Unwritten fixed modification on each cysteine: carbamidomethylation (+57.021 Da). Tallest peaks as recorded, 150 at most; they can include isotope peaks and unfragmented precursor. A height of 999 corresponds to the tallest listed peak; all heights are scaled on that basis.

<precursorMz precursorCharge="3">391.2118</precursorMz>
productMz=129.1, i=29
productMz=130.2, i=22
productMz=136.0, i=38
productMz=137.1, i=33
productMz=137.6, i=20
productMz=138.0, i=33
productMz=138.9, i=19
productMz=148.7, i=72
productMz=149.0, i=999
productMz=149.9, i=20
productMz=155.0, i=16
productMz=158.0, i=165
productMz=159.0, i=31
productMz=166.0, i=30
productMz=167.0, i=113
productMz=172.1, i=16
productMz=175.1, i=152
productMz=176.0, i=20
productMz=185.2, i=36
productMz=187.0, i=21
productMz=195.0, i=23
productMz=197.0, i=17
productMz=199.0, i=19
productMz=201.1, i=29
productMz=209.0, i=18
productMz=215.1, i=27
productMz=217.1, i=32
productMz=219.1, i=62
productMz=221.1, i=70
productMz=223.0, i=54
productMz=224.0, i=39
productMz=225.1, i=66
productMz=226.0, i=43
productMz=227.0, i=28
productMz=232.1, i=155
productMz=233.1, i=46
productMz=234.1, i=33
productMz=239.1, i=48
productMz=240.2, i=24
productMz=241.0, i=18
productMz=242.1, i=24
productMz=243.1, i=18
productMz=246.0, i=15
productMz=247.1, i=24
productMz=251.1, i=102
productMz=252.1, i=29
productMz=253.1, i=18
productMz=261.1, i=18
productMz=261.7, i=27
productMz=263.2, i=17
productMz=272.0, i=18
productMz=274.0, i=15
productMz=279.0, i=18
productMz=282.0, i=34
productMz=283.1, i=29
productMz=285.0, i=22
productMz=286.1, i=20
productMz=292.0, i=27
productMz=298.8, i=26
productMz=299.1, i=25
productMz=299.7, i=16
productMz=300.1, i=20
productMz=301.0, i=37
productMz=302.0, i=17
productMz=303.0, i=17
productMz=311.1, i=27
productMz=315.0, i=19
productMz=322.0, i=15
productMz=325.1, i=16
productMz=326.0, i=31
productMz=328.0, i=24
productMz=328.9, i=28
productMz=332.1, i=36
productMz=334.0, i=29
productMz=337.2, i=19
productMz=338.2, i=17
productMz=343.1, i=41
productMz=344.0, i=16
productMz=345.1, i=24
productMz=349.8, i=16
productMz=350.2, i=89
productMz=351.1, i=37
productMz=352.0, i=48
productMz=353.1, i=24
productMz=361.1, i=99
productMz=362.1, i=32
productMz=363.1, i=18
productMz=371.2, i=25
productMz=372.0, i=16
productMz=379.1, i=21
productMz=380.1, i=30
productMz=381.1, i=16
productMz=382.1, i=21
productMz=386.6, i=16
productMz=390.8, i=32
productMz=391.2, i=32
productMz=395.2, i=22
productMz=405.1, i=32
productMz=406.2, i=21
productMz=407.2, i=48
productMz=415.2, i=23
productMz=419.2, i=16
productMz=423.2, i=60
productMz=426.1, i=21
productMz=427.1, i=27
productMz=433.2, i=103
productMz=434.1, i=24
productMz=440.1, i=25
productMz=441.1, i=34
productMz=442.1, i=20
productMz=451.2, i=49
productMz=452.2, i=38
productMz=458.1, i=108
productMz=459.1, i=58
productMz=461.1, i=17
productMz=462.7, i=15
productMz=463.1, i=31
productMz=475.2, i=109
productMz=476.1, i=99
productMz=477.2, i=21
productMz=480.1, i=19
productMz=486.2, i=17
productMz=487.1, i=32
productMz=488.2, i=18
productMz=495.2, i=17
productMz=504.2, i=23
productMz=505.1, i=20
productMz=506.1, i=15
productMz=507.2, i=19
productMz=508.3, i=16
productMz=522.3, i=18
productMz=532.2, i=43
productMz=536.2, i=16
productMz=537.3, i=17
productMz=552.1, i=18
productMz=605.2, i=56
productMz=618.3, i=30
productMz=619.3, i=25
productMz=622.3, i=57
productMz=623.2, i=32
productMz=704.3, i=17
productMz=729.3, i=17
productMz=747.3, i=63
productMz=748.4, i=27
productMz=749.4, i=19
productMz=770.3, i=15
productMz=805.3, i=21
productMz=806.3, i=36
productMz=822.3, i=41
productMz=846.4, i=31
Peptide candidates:
1. VLHTVFNEGR: secure
Formula: C52H82N16O15; Mass error: -0.8 ppm; Bond coverage: 7 of 9; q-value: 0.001; Protein's organism: Trichodesmium erythraeum
Fragment matches:
158.0,y1-NH3
175.1,y1
185.2,a2
232.1,y2
350.2,b3
361.1,y3
362.1,y3 isotope
433.2,b4-H2O
434.1,b4-H2O isotope
451.2,b4
458.1,y4-NH3
475.2,y4
622.3,y5

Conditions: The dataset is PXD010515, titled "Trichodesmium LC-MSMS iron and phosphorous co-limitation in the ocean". The sample was sourced from Trichodesmium erythraeum IMS101. Conditions of this sample: strain: IMS101. Digestion enzyme: trypsin. For these measurements the instrument was Orbitrap Fusion. MS2 resolution: low (0.5 m/z tolerance).